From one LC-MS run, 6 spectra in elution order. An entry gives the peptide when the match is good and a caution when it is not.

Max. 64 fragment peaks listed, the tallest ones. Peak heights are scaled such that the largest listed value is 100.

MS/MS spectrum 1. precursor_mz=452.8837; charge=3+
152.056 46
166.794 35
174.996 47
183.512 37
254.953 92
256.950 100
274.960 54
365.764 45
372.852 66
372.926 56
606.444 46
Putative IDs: no reliable match
Observed mass: 1355.629 Da

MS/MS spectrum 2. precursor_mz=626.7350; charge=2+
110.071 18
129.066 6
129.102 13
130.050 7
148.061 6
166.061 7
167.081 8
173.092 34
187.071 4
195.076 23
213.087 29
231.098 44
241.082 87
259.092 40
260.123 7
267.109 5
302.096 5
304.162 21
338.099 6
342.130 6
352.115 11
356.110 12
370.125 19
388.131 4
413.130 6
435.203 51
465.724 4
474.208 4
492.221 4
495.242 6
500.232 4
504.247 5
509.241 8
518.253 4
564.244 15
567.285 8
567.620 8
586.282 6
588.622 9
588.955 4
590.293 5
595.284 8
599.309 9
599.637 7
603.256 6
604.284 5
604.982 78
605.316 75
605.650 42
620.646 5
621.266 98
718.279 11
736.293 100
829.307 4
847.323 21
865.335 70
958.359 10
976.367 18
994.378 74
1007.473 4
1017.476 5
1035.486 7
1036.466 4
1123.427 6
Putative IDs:
1) EEEEDGEMRE (0.99)
Molecular formula: C47H73N13O25S
Precursor error: -0.5 ppm
Share of listed intensity explained: 57%
Observed mass: 1251.455 Da
Peak labels:
736.293 y(6)
621.266 y(5)
241.082 b(2)-H2O
994.378 y(8)
865.335 y(7)
435.203 y(3)
231.098 a(2)
259.092 b(2)
304.162 y(2)
847.323 y(7)-H2O
370.125 b(3)-H2O
976.367 y(8)-H2O
564.244 y(4)
718.279 y(6)-H2O
130.050 y(1)-H2O
148.061 y(1)
1123.427 y(9)
603.256 y(5)-H2O
302.096 internal-EDG
388.131 b(3)
187.071 internal-GE

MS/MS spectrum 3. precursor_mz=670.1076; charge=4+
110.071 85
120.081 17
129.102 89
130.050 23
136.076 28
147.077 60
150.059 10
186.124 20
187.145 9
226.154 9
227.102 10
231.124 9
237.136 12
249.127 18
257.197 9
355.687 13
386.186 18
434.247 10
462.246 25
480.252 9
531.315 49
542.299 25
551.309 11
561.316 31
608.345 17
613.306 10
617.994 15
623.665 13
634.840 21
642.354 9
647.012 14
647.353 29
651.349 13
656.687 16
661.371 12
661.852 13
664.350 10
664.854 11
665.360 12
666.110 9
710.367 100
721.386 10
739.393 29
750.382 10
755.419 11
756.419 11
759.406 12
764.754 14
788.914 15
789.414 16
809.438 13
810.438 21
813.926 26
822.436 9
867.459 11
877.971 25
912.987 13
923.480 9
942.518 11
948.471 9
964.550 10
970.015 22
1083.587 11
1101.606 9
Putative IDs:
1) KKDVHMPKHPELADKNVPNLHVM (0.99)
Molecular formula: C118H193N35O32S2
Precursor error: +0.8 ppm
Share of listed intensity explained: 66%
Observed mass: 2676.401 Da
Peak labels:
710.367 y(6)
129.102 b(2)²⁺
110.071 imm H
561.316 internal-PNLHV
739.393 b(6)
813.926 b(14)²⁺
462.246 y(8)²⁺
542.299 b(9)-H2O²⁺
877.971 b(15)²⁺
970.015 y(17)²⁺
810.438 b(21)³⁺
386.186 y(3)
249.127 y(2)
608.345 b(5)
789.414 y(14)²⁺ M+1
656.687 b(17)³⁺
788.914 y(14)²⁺
764.754 b(20)³⁺
647.012 y(17)³⁺
809.438 y(7)
623.665 b(16)³⁺
355.687 y(6)²⁺
912.987 y(16)-NH3²⁺
665.360 b(11)²⁺ M+2
237.136 internal-VH
1083.587 b(9)-H2O
756.419 b(13)²⁺
551.309 b(9)²⁺
664.854 b(11)²⁺ M+1
664.350 b(11)²⁺
613.306 y(5)
721.386 b(6)-H2O
964.550 b(8)
150.059 y(1)
227.102 internal-PE
1101.606 b(9)
923.480 y(8)
257.197 b(2)
226.154 internal-PK

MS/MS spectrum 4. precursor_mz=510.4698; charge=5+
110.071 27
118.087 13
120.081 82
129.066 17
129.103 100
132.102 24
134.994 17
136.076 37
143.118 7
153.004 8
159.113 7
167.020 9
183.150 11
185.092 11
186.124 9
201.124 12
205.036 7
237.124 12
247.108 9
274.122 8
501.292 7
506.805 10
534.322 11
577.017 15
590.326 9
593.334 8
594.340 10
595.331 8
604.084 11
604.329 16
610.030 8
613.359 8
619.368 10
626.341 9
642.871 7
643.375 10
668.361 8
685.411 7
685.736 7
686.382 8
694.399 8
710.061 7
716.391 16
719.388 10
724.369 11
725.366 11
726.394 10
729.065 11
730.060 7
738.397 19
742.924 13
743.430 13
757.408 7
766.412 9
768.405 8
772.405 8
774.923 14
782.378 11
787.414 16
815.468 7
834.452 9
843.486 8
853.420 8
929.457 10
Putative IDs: unassigned
Observed mass: 2547.313 Da

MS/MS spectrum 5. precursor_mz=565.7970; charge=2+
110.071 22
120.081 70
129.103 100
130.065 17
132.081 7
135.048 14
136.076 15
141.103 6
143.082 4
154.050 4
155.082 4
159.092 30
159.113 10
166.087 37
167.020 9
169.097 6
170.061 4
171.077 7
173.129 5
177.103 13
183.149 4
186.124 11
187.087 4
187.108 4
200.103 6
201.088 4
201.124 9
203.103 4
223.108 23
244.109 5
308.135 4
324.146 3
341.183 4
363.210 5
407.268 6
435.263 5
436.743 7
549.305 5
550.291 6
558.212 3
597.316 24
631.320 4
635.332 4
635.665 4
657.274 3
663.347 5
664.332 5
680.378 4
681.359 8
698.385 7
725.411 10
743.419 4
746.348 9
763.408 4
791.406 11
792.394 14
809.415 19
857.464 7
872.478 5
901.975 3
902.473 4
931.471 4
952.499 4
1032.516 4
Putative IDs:
1) QPLLDNQVGF (0.95)
Molecular formula: C51H79N13O16
Precursor error: +2.4 ppm
Share of listed intensity explained: 31%
Observed mass: 1129.579 Da
Peak labels:
120.081 imm F
166.087 y(1)
223.108 y(2)
809.415 b(7)
792.394 y(7)
791.406 b(7)-H2O
681.359 b(6)
550.291 b(5)-NH3
664.332 b(6)-NH3
663.347 b(6)-H2O
435.263 b(4)-NH3
549.305 b(5)-H2O

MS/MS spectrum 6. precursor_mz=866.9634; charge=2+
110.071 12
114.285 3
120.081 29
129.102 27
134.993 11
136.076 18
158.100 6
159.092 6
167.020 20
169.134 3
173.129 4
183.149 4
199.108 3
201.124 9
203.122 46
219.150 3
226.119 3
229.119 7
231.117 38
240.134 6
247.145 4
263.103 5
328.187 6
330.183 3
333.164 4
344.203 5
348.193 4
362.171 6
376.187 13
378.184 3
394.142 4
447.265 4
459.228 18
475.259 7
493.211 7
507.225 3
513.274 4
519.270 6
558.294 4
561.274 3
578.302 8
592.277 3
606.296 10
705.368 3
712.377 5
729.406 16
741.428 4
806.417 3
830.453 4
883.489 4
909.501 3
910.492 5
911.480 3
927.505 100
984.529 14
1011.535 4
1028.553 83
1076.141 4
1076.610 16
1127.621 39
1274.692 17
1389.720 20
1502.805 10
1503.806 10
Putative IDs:
1) MVLDFVTPTPLGTRW (0.90)
Molecular formula: C81H125N19O21S
Precursor error: +6.0 ppm
Share of listed intensity explained: 73%
Observed mass: 1731.912 Da
Peak labels:
927.505 y(8)
1028.553 y(9)
203.122 a(2)
1127.621 y(10)
231.117 b(2)
120.081 imm F
1389.720 y(12)
459.228 b(4)
1274.692 y(11)
729.406 y(6)
376.187 internal-LDF
1503.806 y(13) M+1
606.296 b(5)
1502.805 y(13)
201.124 internal-VT
578.302 a(5)
475.259 internal-VLDF
229.119 internal-LD
159.092 imm W
328.187 internal-VLD
362.171 internal-DFV
519.270 y(4)
263.103 internal-DF
712.377 y(6)-NH3
344.203 b(3)
173.129 internal-VT-CO
348.193 internal-FVT
1011.535 y(9)-NH3
247.145 internal-FV
830.453 y(7)
909.501 y(8)-H2O
199.108 internal-TP
219.150 internal-FV-CO
806.417 b(7)
705.368 b(6)
330.183 internal-FVT-H2O

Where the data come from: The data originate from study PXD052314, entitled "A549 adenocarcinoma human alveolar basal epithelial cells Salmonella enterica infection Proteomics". Species in the dataset: Escherichia coli and Homo sapiens. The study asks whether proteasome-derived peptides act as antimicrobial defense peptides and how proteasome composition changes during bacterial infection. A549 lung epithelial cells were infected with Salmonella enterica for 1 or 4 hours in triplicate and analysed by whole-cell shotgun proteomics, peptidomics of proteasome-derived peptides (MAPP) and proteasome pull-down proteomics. Experimental condition: strain: A549; material: cells. Measurement was carried out with no protease digestion. The mass spectrometer used was Orbitrap Exploris 480, with HCD as the fragmentation method.